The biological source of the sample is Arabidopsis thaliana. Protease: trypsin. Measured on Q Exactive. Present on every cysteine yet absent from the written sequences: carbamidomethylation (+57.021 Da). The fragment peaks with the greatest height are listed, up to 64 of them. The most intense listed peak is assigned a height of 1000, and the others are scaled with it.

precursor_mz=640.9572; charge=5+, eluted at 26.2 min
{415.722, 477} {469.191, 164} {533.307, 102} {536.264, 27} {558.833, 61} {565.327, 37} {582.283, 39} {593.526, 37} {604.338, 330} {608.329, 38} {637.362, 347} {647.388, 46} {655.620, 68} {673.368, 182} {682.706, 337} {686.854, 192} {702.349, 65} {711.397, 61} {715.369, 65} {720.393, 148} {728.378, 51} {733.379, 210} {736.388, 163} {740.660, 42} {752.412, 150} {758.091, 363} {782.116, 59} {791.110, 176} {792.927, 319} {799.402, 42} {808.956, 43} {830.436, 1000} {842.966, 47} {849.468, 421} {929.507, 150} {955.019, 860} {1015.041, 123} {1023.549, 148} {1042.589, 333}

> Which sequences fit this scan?
[-17.0265]-QLEDLQIQRQHVIIPNHILVPEAERTK
Certainty: 0.99

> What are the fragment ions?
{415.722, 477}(y7++) {469.191, 164}(b4) {533.307, 102}(y4) {536.264, 27}(none) {558.833, 61}(none) {565.327, 37}(none) {582.283, 39}(b5) {593.526, 37}(none) {604.338, 330}(y5) {608.329, 38}(none) {637.362, 347}(p-H2O^5) {647.388, 46}(none) {655.620, 68}(none) {673.368, 182}(none) {682.706, 337}(b17+++) {686.854, 192}(b11++) {702.349, 65}(none) {711.397, 61}(none) {715.369, 65}(y6-H2O) {720.393, 148}(b18+++) {728.378, 51}(none) {733.379, 210}(y6) {736.388, 163}(b12++) {740.660, 42}(none) {752.412, 150}(y13++) {758.091, 363}(b19+++) {782.116, 59}(none) {791.110, 176}(b20+++) {792.927, 319}(b13++) {799.402, 42}(none) {808.956, 43}(y14++) {830.436, 1000}(y7) {842.966, 47}(none) {849.468, 421}(b14++) {929.507, 150}(y8) {955.019, 860}(b16++) {1015.041, 123}(b17-NH3++) {1023.549, 148}(b17++) {1042.589, 333}(y9)

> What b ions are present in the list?
b4, b5, b11, b12, b13, b14, b16, b17, b18, b19 and b20.

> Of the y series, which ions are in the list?
y4, y5, y6, y7, y8, y9, y13 and y14.

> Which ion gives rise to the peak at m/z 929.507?
Peak at m/z 929.507, assigned y8: the last 8 residues (VPEAERTK), charge 1+.